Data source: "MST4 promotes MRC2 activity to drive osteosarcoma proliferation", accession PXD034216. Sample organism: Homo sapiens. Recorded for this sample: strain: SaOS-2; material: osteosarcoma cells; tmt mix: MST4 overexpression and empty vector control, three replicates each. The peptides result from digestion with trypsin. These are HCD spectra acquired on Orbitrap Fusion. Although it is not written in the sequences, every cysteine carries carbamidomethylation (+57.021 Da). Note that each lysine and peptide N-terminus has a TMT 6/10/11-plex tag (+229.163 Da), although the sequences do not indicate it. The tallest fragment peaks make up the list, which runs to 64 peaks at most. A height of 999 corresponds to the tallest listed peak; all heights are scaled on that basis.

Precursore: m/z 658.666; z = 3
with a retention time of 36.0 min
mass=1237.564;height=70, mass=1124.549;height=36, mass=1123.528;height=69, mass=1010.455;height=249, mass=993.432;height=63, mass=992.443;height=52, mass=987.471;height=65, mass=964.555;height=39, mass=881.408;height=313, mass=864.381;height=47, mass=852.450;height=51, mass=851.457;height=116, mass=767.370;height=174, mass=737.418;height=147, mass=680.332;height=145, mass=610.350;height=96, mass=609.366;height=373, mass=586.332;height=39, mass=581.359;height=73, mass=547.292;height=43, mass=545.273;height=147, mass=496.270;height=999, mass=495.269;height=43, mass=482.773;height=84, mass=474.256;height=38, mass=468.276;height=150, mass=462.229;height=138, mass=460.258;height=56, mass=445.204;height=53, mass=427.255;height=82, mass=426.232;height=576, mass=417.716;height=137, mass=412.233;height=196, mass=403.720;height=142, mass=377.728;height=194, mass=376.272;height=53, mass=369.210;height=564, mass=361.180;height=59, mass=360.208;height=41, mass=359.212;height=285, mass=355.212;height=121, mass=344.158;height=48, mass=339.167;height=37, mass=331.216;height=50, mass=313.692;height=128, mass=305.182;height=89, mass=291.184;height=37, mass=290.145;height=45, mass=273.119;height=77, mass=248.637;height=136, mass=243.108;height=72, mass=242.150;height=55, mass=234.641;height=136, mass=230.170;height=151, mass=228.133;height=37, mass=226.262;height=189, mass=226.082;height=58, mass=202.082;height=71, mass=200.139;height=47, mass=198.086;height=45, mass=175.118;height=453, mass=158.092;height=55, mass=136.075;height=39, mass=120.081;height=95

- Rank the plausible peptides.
  1. EHLQNLENSAFTADR (confident, 99%)

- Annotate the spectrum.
  immonium F 120.081; y1-NH3 158.092; y1 175.118; NL-CO internal 200.139; NS internal 202.082; NL internal 228.133; cleaved tag 230.170; LQ internal 242.150; QN internal 243.108; b2(2+) 248.637; y2-NH3 273.119; y2 290.145; b3(2+) 305.182; a1 331.216; y3-NH3 344.158; b1 359.212; b4-H2O(2+) 360.208; y3 361.180; b4(2+) 369.210; b5-NH3(2+) 417.716; b5(2+) 426.232; y4-NH3 445.204; y4 462.229; a2 468.276; b6-NH3(2+) 474.256; b6(2+) 482.773; b2 496.270; b7(2+) 547.292; a3 581.359; b3 609.366; y6 680.332; b4 737.418; y7 767.370; b5 851.457; y8-NH3 864.381; y8 881.408; b6 964.555; y9-H2O 992.443; y9-NH3 993.432; y9 1010.455; y10 1123.528; y11 1237.564

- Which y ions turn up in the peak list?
  y1, y2, y3, y4, y6, y7, y8, y9, y10 and y11.